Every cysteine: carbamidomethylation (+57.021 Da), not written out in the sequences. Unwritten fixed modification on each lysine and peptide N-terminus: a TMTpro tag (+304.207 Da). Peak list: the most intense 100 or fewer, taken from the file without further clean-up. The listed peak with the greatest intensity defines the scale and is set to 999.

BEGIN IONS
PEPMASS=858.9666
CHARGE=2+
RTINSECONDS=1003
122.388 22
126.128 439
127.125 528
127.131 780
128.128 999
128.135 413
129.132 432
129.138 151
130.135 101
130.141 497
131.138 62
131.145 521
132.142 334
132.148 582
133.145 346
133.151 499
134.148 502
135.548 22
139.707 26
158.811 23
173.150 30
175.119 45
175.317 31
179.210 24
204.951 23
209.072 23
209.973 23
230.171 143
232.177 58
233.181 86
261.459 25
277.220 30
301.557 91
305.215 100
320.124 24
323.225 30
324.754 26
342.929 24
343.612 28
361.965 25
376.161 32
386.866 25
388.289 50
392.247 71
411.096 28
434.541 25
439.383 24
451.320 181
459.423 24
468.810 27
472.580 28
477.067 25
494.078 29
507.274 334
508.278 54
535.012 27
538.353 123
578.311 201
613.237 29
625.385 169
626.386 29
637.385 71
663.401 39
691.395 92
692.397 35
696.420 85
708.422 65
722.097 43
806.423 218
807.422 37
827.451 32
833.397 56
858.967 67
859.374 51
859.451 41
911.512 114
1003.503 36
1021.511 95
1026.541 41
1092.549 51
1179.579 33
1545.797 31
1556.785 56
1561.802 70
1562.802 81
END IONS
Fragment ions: y1 at 451.32 | y2 at 538.35 | y3 at 625.39 | y4 at 696.42 | y6 at 911.51 | y7 at 1026.54 | b1 at 392.25 | b2 at 507.27 | b3 at 578.31 | b4 at 691.40 | b5 at 806.42 | b7 at 1021.51 | b8 at 1092.55 | b9 at 1179.58 | b7-H2O at 1003.50 | a4 at 663.40 | precursor++ at 858.97 | whole tag at 305.22 | reporter ion at 126.13 | reporter ion at 127.13 | reporter ion at 127.13 | reporter ion at 128.13 | reporter ion at 128.14 | reporter ion at 129.13 | reporter ion at 129.14 | reporter ion at 130.14 | reporter ion at 130.14 | reporter ion at 131.14 | reporter ion at 131.15 | reporter ion at 132.14 | reporter ion at 132.15 | reporter ion at 133.15 | reporter ion at 133.15 | reporter ion at 134.15 | b2 iso1 at 508.28 | y3 iso1 at 626.39 | b4 iso1 at 692.40 | b5 iso1 at 807.42
Proposed peptides:
#1 SDAIDSQASSK | 99%
Formula: C59[13C]14H123N15[15N]4O27
Calculated monoisotopic mass: 1715.9187 Da
Error: -0.0 ppm
Cleavages seen: 9 of 10
Protein: Osteopontin (Spp1, P08721)
Position in protein: 261-271
Protein's organism: Rattus norvegicus
Stretches of unproven order: S6-Q7

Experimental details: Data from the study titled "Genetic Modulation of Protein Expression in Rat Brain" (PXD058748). Species: Rattus norvegicus. Experimental condition: material: whole brain. enzyme=trypsin. Mass spectrometer Orbitrap Fusion, fragmentation HCD.